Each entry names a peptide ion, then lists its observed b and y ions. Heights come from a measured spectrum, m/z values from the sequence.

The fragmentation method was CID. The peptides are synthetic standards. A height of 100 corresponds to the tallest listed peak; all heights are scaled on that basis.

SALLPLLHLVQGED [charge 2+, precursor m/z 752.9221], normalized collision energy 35
```text
> 263.087:1 y2
> 272.160:11 b3
> 320.109:11 y3
> 385.245:11 b4
> 399.193:1 y7 2+
> 423.266:1 b8 2+
> 448.167:25 y4
> 482.297:1 b5
> 512.277:1 y9 2+
> 529.342:2 b10 2+
> 547.236:3 y5
> 560.803:3 y10 2+
> 593.371:21 b11 2+
> 595.381:2 b6
> 617.346:11 y11 2+
> 621.882:16 b12 2+
> 660.320:3 y6
> 673.888:8 y12 2+
> 686.403:100 b13 2+
> 708.465:18 b7
> 709.406:11 y13 2+
> 797.379:7 y7
> 845.524:2 b8
> 910.463:4 y8
> 958.608:6 b9
> 1023.547:1 y9
> 1057.677:65 b10
> 1120.600:62 y10
> 1185.735:44 b11
> 1233.684:4 y11
> 1242.757:7 b12
> 1346.768:1 y12
```

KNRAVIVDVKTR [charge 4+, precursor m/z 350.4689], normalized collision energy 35
```text
> 133.754:1 b3 3+
> 135.425:1 y3 3+
> 168.448:1 y4 3+
> 175.119:1 y1
> 200.127:1 b3 2+
> 202.634:1 y3 2+
> 228.150:1 b6 3+
> 235.645:1 b4 2+
> 243.145:6 b2
> 252.169:100 y4 2+
> 261.173:1 b7 3+
> 276.167:9 y2
> 277.508:1 y7 3+
> 285.180:1 b5 2+
> 299.515:1 b8 3+
> 309.682:1 y5 2+
> 334.210:1 y9 3+
> 341.722:4 b6 2+
> 359.216:1 y6 2+
> 375.236:1 b10 3+
> 386.244:1 y10 3+
> 391.256:1 b7 2+
> 399.246:2 b3
> 404.262:5 y3
> 408.919:1 b11 3+
> 415.758:1 y7 2+
> 424.258:5 y11 3+
> 448.769:85 b8 2+
> 465.293:1 y8 2+
> 470.283:1 b4
> 498.303:1 b9 2+
> 500.811:1 y9 2+
> 503.330:1 y4
> 562.351:1 b10 2+
> 569.352:1 b5
> 618.357:1 y5
> 682.436:1 b6
> 717.425:1 y6
> 781.504:1 b7
> 896.531:1 b8
```

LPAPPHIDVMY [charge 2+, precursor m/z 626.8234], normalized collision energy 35
```text
> 182.081:10 y1
> 211.144:8 b2
> 282.181:15 b3
> 313.122:28 y2
> 363.719:1 b7 2+
> 379.234:2 b4
> 389.184:1 y6 2+
> 412.190:2 y3
> 421.232:7 b8 2+
> 470.766:58 b9 2+
> 476.287:1 b5
> 486.236:2 y8 2+
> 521.755:39 y9 2+
> 527.217:20 y4
> 536.286:100 b10 2+
> 570.281:52 y10 2+
> 613.346:9 b6
> 640.301:1 y5
> 726.430:16 b7
> 777.360:1 y6
> 841.457:11 b8
> 874.413:5 y7
> 940.525:61 b9
> 971.466:34 y8
> 1042.503:15 y9
> 1071.566:54 b10
> 1139.555:2 y10
```

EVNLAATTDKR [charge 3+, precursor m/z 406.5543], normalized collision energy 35
```text
> 152.111:1 y2 2+
> 175.119:1 y1
> 209.624:1 y3 2+
> 229.118:1 b2
> 260.148:1 y4 2+
> 303.214:1 y2
> 310.672:13 y5 2+
> 346.190:50 y6 2+
> 381.709:100 y7 2+
> 418.241:1 y3
> 438.251:53 y8 2+
> 456.245:1 b4
> 495.272:22 y9 2+
> 519.289:1 y4
> 598.320:1 b6
> 699.367:1 b7
> 915.442:1 b9
```

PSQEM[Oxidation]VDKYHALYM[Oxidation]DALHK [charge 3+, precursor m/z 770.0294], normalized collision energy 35
```text
> 284.172:6 y2
> 292.164:2 y5 2+
> 313.151:1 b3
> 365.681:1 y6 2+
> 397.256:3 y3
> 442.193:9 b4
> 447.213:3 y7 2+
> 466.213:2 b8 2+
> 468.293:15 y4
> 503.755:7 y8 2+
> 539.273:4 y9 2+
> 547.745:5 b9 2+
> 583.320:7 y5
> 589.229:8 b5
> 607.803:15 y10 2+
> 616.274:27 b10 2+
> 651.793:37 b11 2+
> 688.297:16 b6
> 708.335:52 b12 2+
> 730.355:33 y6
> 753.382:100 y12 2+
> 789.867:7 b13 2+
> 803.324:22 b7
> 810.896:6 y13 2+
> 860.430:15 y14 2+
> 863.384:16 b14 2+
> 893.419:26 y7
> 920.898:17 b15 2+
> 931.419:15 b8
> 933.948:22 y15 2+
> 956.416:11 b16 2+
> 998.469:11 y16 2+
> 1006.503:22 y8
> 1012.958:25 b17 2+
> 1062.498:10 y17 2+
> 1077.540:22 y9
> 1081.488:24 b18 2+
> 1094.482:6 b9
> 1106.014:9 y18 2+
> 1214.599:2 y10
> 1231.541:5 b10
> 1302.578:2 b11
> 1415.662:1 b12
> 1505.757:1 y12
> 1578.726:1 b13
```

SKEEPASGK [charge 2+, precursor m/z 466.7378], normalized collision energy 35
```text
> 147.113:12 y1
> 204.134:11 y2
> 216.134:61 b2
> 291.166:5 y3
> 345.177:35 b3
> 359.174:25 y7 2+
> 362.203:10 y4
> 365.174:7 b7 2+
> 423.222:100 y8 2+
> 459.256:78 y5
> 571.272:13 b5
> 588.299:53 y6
> 642.309:10 b6
> 717.341:95 y7
> 729.341:8 b7
> 786.363:7 b8
```

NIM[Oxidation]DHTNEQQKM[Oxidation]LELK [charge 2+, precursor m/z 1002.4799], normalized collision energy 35
```text
> 389.239:34 y3
> 614.257:24 b10 2+
> 627.255:28 b5
> 649.359:53 y5
> 678.304:29 b11 2+
> 757.885:66 y12 2+
> 777.454:21 y6
> 808.364:17 b13 2+
> 842.346:41 b7
> 872.885:55 b14 2+
> 888.916:26 y14 2+
> 905.512:10 y7
> 929.427:100 b15 2+
> 971.389:12 b8
> 1033.571:10 y8
> 1099.447:41 b9
> 1162.614:8 y9
> 1227.506:27 b10
> 1276.657:33 y10
> 1355.601:52 b11
> 1377.704:38 y11
> 1514.763:41 y12
> 1615.720:14 b13
> 1744.763:9 b14
```

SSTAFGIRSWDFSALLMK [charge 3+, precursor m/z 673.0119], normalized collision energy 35
```text
> 196.122:1 y3 2+
> 276.119:2 b3
> 278.153:1 y2
> 288.183:1 y5 2+
> 347.156:4 b4
> 391.237:2 y3
> 405.233:3 y7 2+
> 410.719:4 b8 2+
> 454.235:3 b9 2+
> 494.225:7 b5
> 504.321:3 y4
> 547.275:7 b10 2+
> 551.246:4 b6
> 575.359:6 y5
> 599.302:7 y10 2+
> 604.788:18 b11 2+
> 664.330:30 b7
> 677.353:1 y11 2+
> 678.323:2 b12 2+
> 721.839:2 b13 2+
> 733.895:14 y12 2+
> 757.357:3 b14 2+
> 762.406:82 y13 2+
> 809.459:12 y7
> 813.899:5 b15 2+
> 820.431:4 b8
> 835.940:100 y14 2+
> 870.441:5 b16 2+
> 871.458:44 y15 2+
> 907.463:3 b9
> 921.982:46 y16 2+
> 924.486:15 y8
> 935.961:2 b17 2+
> 965.498:2 y17 2+
> 1093.542:1 b10
> 1110.565:1 y9
> 1197.597:1 y10
> 1208.569:1 b11
> 1442.670:1 b13
```

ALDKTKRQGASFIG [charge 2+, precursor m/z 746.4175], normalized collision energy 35
```text
> 300.155:3 b3
> 336.192:2 y3
> 407.251:1 b7 2+
> 418.225:1 y8 2+
> 423.224:1 y4
> 428.250:5 b4
> 471.280:2 b8 2+
> 482.272:1 y9 2+
> 494.261:3 y5
> 499.791:3 b9 2+
> 529.298:7 b5
> 535.309:6 b10 2+
> 551.282:2 y6
> 578.825:5 b11 2+
> 596.844:25 y11 2+
> 652.359:44 b12 2+
> 654.357:49 y12 2+
> 657.393:5 b6
> 679.341:2 y7
> 708.902:100 b13 2+
> 710.899:16 y13 2+
> 813.494:4 b7
> 835.442:7 y8
> 941.553:5 b8
> 963.537:6 y9
> 998.574:2 b9
> 1064.585:7 y10
> 1069.611:4 b10
> 1156.643:2 b11
> 1192.680:1 y11
> 1303.712:1 b12
> 1307.707:1 y12
```

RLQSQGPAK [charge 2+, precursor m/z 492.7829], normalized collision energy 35
```text
> 147.113:7 y1
> 218.150:1 y2
> 243.145:7 b4 2+
> 270.192:2 b2
> 307.174:2 b5 2+
> 315.203:9 y3
> 358.190:7 y7 2+
> 372.224:24 y4
> 384.212:10 b7 2+
> 398.251:15 b3
> 414.732:100 y8 2+
> 419.730:13 b8 2+
> 485.283:51 b4
> 500.283:5 y5
> 587.315:10 y6
> 670.363:23 b6
> 767.416:1 b7
> 828.457:10 y8
> 838.453:29 b8
```

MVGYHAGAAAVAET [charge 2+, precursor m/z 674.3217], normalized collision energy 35
```text
> 231.116:11 b2
> 249.108:5 y2
> 288.138:1 b3
> 320.145:8 y3
> 394.181:1 b8 2+
> 419.214:5 y4
> 449.225:4 y10 2+
> 451.201:2 b4
> 465.219:3 b10 2+
> 490.251:4 y5
> 514.753:18 b11 2+
> 550.271:38 b12 2+
> 559.267:7 y12 2+
> 561.288:3 y6
> 588.260:3 b5
> 608.801:2 y13 2+
> 614.793:100 b13 2+
> 632.325:2 y7
> 659.297:3 b6
> 689.346:1 y8
> 716.318:2 b7
> 760.384:2 y9
> 787.356:8 b8
> 858.393:12 b9
> 897.442:3 y10
> 929.430:23 b10
> 1028.498:67 b11
> 1060.506:1 y11
> 1099.535:38 b12
> 1117.527:10 y12
> 1216.596:1 y13
> 1228.578:2 b13
```

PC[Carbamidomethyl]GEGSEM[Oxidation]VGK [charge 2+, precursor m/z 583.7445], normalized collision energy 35
```text
> 204.134:10 y2
> 258.091:30 b2
> 290.144:1 y5 2+
> 303.203:12 y3
> 315.112:8 b3
> 333.660:1 y6 2+
> 426.692:2 y8 2+
> 444.155:36 b4
> 450.238:12 y4
> 455.203:5 y9 2+
> 501.176:5 b5
> 535.218:30 y10 2+
> 579.281:1 y5
> 666.313:8 y6
> 717.251:7 b7
> 723.334:46 y7
> 852.377:13 y8
> 864.286:8 b8
> 909.398:100 y9
> 963.355:16 b9
> 1020.376:7 b10
> 1069.429:22 y10
```

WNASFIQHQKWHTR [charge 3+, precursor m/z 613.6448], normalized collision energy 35
```text
> 175.119:5 y1
> 207.116:1 y3 2+
> 276.167:5 y2
> 300.156:4 y4 2+
> 301.130:13 b2
> 364.204:2 y5 2+
> 372.167:8 b3
> 413.226:6 y3
> 428.233:8 y6 2+
> 459.199:7 b4
> 492.738:8 b8 2+
> 496.762:6 y7 2+
> 556.767:13 b9 2+
> 560.792:19 y8 2+
> 599.305:29 y4
> 606.267:7 b5
> 620.815:2 b10 2+
> 690.868:21 y10 2+
> 719.351:2 b6
> 727.400:2 y5
> 734.384:50 y11 2+
> 769.902:100 y12 2+
> 782.384:5 b12 2+
> 826.924:34 y13 2+
> 832.908:18 b13 2+
> 847.410:6 b7
> 855.458:10 y6
> 984.469:4 b8
> 992.517:4 y7
> 1112.527:2 b9
```